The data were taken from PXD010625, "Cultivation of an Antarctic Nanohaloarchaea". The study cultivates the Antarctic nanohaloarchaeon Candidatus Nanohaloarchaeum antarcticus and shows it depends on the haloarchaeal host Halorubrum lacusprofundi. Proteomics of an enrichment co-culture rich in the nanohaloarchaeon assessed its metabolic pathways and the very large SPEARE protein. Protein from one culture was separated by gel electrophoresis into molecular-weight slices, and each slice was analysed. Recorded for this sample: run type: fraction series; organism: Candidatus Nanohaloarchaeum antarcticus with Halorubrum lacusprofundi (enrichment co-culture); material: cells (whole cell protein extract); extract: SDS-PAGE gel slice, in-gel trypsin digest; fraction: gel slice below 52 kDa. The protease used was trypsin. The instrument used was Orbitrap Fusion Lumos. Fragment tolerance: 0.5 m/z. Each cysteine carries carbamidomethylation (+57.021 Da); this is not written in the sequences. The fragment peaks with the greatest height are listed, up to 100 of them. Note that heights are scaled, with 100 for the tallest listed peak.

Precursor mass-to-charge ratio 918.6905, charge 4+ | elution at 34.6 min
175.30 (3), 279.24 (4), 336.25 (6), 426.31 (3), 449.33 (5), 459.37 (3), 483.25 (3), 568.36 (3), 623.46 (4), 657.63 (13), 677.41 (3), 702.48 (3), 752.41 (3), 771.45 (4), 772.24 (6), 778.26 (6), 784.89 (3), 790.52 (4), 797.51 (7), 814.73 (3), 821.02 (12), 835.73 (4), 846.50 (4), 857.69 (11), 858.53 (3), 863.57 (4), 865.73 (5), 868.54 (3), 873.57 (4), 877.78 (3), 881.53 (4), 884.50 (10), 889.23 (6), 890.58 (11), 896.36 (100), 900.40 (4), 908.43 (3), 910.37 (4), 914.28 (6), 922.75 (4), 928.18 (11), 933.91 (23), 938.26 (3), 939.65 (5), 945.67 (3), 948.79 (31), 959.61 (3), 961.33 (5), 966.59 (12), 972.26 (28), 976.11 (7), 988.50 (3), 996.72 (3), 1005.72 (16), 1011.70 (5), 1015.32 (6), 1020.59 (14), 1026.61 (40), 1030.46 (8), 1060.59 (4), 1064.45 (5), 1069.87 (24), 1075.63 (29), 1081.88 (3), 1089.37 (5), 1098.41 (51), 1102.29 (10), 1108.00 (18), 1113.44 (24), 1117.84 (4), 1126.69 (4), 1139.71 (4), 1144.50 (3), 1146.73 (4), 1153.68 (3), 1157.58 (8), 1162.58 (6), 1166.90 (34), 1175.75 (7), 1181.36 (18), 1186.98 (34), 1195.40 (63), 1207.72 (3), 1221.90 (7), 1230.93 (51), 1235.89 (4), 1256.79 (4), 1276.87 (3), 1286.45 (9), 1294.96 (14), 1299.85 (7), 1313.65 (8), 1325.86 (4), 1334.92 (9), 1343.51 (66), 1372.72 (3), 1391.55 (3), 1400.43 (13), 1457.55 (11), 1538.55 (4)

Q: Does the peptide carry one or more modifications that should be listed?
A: No, there is none to report.

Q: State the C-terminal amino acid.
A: R, arginine.

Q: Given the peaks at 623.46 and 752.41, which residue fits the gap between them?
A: The gap amounts to 128.95; the matching residue is glutamate (E) at residue mass 129.04.

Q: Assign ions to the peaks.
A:
175.30 y1 +R
623.46 y5
752.41 y6 +E
1157.58 y9 +EYL
1313.65 y10 +R
657.63 y10++
948.79 y15++
1069.87 y17++ +EL
1098.41 y18++ +G
1195.40 y20++ +GH
1230.93 y21++ +A
821.02 y21+++
1294.96 y22++ +Q
1343.51 y23++ +P
1400.43 y24++ +N
933.91 y24+++
1457.55 y25++ +N
1026.61 y26+++ +Y
1075.63 y27+++ +F
1186.98 y30+++ +GYD
449.33 b4
873.57 b7 +FYN
1113.44 b20-H2O++ or y28+++
1166.90 y19++ or b30+++

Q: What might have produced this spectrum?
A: IGYDFYNNPQAGHGELPKELDREYLETAFER
ID confidence: 0.99

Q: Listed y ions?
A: y1, y5, y6, y9, y10, y15, y17, y18, y20, y21, y22, y23, y24, y25, y26, y27 and y30.

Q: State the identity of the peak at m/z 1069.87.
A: m/z 1069.87 is due to y17++, that is, the last 17 residues (ELPKELDREYLETAFER), charge 2+.

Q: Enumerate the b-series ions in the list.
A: b4 and b7.

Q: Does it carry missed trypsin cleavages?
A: Count: 2. Location: after K18 and R22.